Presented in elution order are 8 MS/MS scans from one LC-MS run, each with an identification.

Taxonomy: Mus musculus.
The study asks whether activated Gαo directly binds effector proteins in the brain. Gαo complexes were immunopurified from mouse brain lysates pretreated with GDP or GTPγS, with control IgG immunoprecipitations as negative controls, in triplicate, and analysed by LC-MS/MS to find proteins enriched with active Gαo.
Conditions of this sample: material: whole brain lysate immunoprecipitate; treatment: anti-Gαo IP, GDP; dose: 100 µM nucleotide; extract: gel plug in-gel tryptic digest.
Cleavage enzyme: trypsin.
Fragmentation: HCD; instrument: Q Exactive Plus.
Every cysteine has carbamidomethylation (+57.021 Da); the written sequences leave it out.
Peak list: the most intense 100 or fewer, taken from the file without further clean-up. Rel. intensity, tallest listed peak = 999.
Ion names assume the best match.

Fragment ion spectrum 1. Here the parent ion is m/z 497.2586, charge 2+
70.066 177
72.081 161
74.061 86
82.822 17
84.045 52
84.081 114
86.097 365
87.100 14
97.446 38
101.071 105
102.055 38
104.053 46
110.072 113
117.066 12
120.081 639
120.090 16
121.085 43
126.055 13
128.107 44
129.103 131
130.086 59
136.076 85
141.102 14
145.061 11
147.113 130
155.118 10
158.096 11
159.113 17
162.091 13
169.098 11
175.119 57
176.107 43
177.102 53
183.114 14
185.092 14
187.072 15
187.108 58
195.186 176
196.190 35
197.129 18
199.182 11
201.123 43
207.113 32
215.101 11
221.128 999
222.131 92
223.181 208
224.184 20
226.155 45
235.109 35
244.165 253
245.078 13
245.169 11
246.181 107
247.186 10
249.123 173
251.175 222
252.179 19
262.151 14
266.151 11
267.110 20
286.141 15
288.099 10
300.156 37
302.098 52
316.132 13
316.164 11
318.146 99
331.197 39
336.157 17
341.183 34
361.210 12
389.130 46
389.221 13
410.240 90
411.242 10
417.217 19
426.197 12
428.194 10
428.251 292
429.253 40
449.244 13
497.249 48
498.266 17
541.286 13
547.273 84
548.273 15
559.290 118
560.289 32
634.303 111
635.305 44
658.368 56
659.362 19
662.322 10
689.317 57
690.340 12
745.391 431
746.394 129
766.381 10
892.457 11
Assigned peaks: 147.113: y1, 244.165: y2, 331.197: y3, 428.251: y4, 559.290: y5, 745.391: y7, 892.457: y8, 249.123: b2, 336.157: b3, 129.103: y1-H2O, 130.086: y1-NH3, 226.155: y2-H2O, 410.240: y4-H2O, 318.146: b3-H2O, 417.217: b4-H2O, 74.061: a1, 221.128: a2, 159.113: internal SV-CO, 169.098: internal SV-H2O, 185.092: internal PS, 187.108: internal SV, 207.113: internal FS-CO, 235.109: internal FS, 316.132: internal MPS, 70.066: imm P, 72.081: imm V, 84.081: imm K-NH3, 104.053: imm M, 120.081: imm F, 121.085: imm F isotope, 222.131: a2 isotope, 245.169: y2 isotope, 411.242: y4-H2O isotope, 429.253: y4 isotope, 560.289: y5 isotope, 746.394: y7 isotope
Peptide: TFSVMPSPK
Conf.: confident
Alternative assignments: none
Explained intensity: 62%
Precursor neutral mass: 992.503 Da

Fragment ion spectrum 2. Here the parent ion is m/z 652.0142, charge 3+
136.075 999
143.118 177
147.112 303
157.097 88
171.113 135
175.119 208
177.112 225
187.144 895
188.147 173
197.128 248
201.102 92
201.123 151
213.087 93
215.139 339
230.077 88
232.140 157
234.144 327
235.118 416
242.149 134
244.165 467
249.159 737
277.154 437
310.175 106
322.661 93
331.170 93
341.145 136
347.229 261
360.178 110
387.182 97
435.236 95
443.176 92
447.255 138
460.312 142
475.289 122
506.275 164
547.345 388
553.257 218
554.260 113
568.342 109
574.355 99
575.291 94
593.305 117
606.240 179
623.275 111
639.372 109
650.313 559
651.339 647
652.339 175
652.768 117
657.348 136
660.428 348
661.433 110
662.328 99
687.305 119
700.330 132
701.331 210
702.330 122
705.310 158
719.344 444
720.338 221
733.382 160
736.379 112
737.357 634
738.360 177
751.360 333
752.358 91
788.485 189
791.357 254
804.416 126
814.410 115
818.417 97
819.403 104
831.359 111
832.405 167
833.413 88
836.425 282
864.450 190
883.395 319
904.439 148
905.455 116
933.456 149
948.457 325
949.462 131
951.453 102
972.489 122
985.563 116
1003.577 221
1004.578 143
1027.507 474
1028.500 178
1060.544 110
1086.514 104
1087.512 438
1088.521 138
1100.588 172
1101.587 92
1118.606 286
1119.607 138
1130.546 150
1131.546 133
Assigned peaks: 147.112: y1, 234.144: y2, 347.229: y3, 460.312: y4, 547.345: y5, 660.428: y6, 788.485: y7, 1003.577: y10, 1118.606: y11, 235.118: b2, 435.236: b4, 506.275: b5, 593.305: b6, 737.357: b8, 836.425: b9, 951.453: b10, 985.563: y10-H2O, 1100.588: y11-H2O, 575.291: b6-H2O, 662.328: b7-H2O, 719.344: b8-H2O, 360.178: b8-H2O++, 818.417: b9-H2O, 230.077: internal N[Deamidated]GG, 661.433: y6 isotope, 738.360: b8 isotope, 1004.578: y10 isotope, 1101.587: y11-H2O isotope, 1119.607: y11 isotope
Peptide: HPSLASSGVN[Deamidated]GGTQLSILSK
Conf.: confident
Alternative assignments: none
Explained intensity: 29%
Protein: Pituitary adenylate cyclase-activating polypeptide type I receptor (Adcyap1r1, P70205)
Location: 460-479
Precursor neutral mass: 1953.021 Da

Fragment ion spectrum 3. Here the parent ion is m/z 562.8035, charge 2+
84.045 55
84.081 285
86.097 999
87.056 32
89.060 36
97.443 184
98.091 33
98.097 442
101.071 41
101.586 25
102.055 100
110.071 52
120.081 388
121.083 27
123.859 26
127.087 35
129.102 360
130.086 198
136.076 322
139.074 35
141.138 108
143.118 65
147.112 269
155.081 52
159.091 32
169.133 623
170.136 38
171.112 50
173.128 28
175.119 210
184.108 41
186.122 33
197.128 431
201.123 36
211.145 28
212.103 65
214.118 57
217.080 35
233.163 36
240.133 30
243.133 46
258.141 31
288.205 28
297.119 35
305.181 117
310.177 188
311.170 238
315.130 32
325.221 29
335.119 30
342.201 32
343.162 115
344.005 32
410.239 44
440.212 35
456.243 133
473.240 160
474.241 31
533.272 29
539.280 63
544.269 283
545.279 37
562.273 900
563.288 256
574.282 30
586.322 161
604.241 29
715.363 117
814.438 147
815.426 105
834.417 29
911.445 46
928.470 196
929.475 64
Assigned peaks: 147.112: y1, 310.177: y2, 473.240: y3, 586.322: y4, 715.363: y5, 814.438: y6, 928.470: y7, 197.128: b2, 311.170: b3, 410.239: b4, 539.280: b5, 815.426: b7, 129.102: y1-H2O, 130.086: y1-NH3, 911.445: y7-NH3, 98.097: a1, 169.133: a2, 186.122: internal NV-CO, 214.118: internal NV, 243.133: internal EL, 342.201: internal VEL, 343.162: internal NVE, 456.243: internal NVEL, 84.045: imm E-H2O, 84.081: imm K-NH3, 86.097: imm L/I, 87.056: imm N, 102.055: imm E, 136.076: imm Y, 170.136: a2 isotope, 474.241: y3 isotope, 929.475: y7 isotope
Peptide: [Delta:H(2)C(2)]-VANVELYYK
Conf.: probable
Alternative assignments: none
Explained intensity: 63%
Precursor neutral mass: 1123.592 Da

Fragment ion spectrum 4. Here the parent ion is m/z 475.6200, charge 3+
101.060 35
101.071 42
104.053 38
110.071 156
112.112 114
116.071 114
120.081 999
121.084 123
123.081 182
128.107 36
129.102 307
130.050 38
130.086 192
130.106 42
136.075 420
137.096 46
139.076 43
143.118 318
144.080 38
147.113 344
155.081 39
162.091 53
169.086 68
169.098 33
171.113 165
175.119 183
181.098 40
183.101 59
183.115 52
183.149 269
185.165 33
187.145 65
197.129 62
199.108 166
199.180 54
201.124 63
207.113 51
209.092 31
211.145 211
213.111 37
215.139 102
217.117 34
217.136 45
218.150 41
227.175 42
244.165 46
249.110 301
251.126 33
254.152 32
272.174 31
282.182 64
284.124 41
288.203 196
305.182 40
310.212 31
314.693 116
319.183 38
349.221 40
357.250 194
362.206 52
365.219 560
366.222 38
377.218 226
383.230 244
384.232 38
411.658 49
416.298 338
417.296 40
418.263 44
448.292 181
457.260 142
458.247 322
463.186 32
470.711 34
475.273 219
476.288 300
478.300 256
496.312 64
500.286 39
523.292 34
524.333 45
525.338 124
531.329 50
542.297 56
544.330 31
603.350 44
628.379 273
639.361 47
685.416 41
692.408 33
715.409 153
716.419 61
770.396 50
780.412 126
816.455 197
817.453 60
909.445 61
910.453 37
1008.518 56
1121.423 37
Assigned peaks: 147.113: y1, 416.298: y3, 531.329: y4, 628.379: y5, 314.693: y5++, 715.409: y6, 816.455: y7, 211.145: b2, 282.182: b3, 383.230: b4, 496.312: b5, 129.102: y1-H2O, 130.086: y1-NH3, 365.219: b4-H2O, 478.300: b5-H2O, 112.112: a1, 183.149: a2, 130.106: y1-H2O isotope, 366.222: b4-H2O isotope, 384.232: b4 isotope, 817.453: y7 isotope
Peptide: [Delta:H(2)C(2)]-IAATILTSPDLRK
Conf.: probable
Alternative assignments: none
Explained intensity: 34%
Protein: Aspartate aminotransferase, mitochondrial (Got2, P05202)
Location: 326-338
Precursor neutral mass: 1423.838 Da

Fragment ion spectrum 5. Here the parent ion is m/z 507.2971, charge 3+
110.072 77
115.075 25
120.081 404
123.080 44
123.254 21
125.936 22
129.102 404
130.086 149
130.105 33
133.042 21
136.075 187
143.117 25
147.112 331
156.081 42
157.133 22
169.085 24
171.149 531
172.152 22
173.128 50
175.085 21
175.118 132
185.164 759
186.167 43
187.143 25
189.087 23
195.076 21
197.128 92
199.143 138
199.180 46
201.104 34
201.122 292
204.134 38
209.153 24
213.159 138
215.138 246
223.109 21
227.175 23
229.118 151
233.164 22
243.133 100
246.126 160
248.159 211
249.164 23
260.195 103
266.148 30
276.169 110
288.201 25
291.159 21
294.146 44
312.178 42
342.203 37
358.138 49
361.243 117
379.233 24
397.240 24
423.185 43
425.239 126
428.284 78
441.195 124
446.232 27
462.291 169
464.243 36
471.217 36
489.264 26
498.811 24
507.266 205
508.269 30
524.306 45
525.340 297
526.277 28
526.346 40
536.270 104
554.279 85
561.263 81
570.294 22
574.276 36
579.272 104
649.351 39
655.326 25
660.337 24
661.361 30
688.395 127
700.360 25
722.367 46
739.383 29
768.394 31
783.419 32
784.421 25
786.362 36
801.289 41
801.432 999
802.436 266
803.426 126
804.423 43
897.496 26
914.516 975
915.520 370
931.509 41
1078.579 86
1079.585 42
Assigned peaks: 147.112: y1, 260.195: y2, 428.284: y4, 525.340: y5, 688.395: y6, 803.426: y7, 931.509: y8, 1078.579: y9, 199.143: b2, 129.102: y1-H2O, 130.086: y1-NH3, 171.149: a2, 266.148: internal PPA, 342.203: internal VEI, 379.233: internal PPAI, 489.264: internal VEIF, 120.081: imm F, 136.075: imm Y, 130.105: y1-H2O isotope, 172.152: a2 isotope, 526.346: y5 isotope, 804.423: y7 isotope, 1079.585: y9 isotope
Peptide: VVEIFKDYPPAIK at M+1
Conf.: probable
Alternative assignments: none
Explained intensity: 30%
Protein: Membrane protein MLC1 (Mlc1, Q8VHK5)
Location: 292-304
Precursor neutral mass: 1518.869 Da (M+1 peak)

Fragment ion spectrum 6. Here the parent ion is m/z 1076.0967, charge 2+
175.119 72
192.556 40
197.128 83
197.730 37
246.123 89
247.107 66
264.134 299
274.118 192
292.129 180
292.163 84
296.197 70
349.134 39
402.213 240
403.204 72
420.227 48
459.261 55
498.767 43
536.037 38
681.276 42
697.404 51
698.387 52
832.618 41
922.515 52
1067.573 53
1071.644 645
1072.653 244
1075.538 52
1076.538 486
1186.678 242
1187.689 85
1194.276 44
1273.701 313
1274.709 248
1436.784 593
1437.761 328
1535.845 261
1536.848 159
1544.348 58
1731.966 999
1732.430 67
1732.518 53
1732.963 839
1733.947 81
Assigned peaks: 175.119: y1, 1071.644: y10, 1186.678: y11, 1273.701: y12, 1436.784: y13, 1535.845: y14, 1731.966: y16, 292.129: b2, 420.227: b3, 274.118: b2-H2O, 402.213: b3-H2O, 403.204: b3-NH3, 697.404: b6-H2O, 698.387: b6-NH3, 264.134: a2, 1067.573: prec-NH3++, 197.128: internal PV, 292.163: internal YK, 296.197: internal PVV, 459.261: internal PVVY, 1072.653: y10 isotope, 1187.689: y11 isotope, 1274.709: y12 isotope, 1536.848: y14 isotope, 1732.963: y16 isotope
Peptide: QYKPVVYSN[Deamidated]TIQSLAAIVR
Conf.: probable
Alternative assignments: none
Explained intensity: 79%
Protein: Guanine nucleotide-binding protein G(o) subunit alpha (Gnao1, P18872)
Location: 68-86
Precursor neutral mass: 2150.179 Da

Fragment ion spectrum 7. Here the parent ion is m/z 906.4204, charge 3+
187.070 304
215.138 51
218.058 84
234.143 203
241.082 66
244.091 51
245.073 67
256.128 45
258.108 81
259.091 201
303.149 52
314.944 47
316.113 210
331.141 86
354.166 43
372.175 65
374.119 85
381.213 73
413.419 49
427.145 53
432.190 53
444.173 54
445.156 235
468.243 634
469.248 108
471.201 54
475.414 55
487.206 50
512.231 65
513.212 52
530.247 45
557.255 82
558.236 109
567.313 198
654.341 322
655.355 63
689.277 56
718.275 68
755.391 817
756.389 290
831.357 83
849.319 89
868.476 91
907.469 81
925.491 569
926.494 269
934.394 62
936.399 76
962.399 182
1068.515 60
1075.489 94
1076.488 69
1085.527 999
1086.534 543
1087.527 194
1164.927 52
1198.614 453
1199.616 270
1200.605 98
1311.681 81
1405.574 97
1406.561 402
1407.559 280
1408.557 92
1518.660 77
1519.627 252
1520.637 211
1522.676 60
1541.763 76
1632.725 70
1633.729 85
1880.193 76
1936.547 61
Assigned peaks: 234.143: y2, 381.213: y3, 468.243: y4, 567.313: y5, 654.341: y6, 755.391: y7, 868.476: y8, 925.491: y9, 1085.527: y10, 1198.614: y11, 1311.681: y12, 187.070: b2, 316.113: b3, 445.156: b4, 558.236: b5, 689.277: b6, 1406.561: b12, 1519.627: b13, 1632.725: b14, 1068.515: y10-NH3, 427.145: b4-H2O, 530.247: a5, 215.138: internal IT, 218.058: internal CG, 241.082: internal Q[Deamidated]E-H2O, 259.091: internal Q[Deamidated]E, 331.141: internal ICG, 354.166: internal Q[Deamidated]EL-H2O, 372.175: internal Q[Deamidated]EL, 374.119: internal DQ[Deamidated]E, 432.190: internal CGIT, 469.248: y4 isotope, 756.389: y7 isotope, 926.494: y9 isotope, 1086.534: y10 isotope, 1199.616: y11 isotope, 1407.559: b12 isotope, 1408.557: b12 2nd isotope, 1520.637: b13 isotope, 1633.729: b14 isotope
Peptide: ADQ[Deamidated]ELMTYSHDNIICGITSVSFSK
Conf.: confident
Alternative assignments: none
Explained intensity: 79%
Protein: Guanine nucleotide-binding protein G(I)/G(S)/G(T) subunit beta-1 (Gnb1, P62874)
Location: 257-280
Precursor neutral mass: 2716.239 Da

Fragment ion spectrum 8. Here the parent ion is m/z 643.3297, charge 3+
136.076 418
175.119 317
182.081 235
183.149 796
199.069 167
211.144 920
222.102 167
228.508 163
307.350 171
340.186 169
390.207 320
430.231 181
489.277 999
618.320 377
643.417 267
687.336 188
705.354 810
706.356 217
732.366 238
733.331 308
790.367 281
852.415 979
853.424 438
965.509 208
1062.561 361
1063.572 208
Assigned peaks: 175.119: y1, 390.207: y3, 489.277: y4, 618.320: y5, 705.354: y6, 852.415: y7, 965.509: y8, 1062.561: y9, 687.336: y6-H2O, 733.331: b6-H2O, 183.149: internal LP-CO, 211.144: internal LP, 340.186: internal PEL, 136.076: imm Y, 706.356: y6 isotope, 853.424: y7 isotope, 1063.572: y9 isotope
Peptide: M[Oxidation]YPELTLPLFSEVSQR at M+2
Conf.: probable
Alternative assignments: MYP[Oxidation]ELTLPLFSEVSQR at M+2 [unlikely]
The peaks do not settle the modification site.
Explained intensity: 81%
Protein: Protein furry homolog (Fry, E9Q8I9)
Location: 1329-1344
Precursor neutral mass: 1926.967 Da (M+2 peak)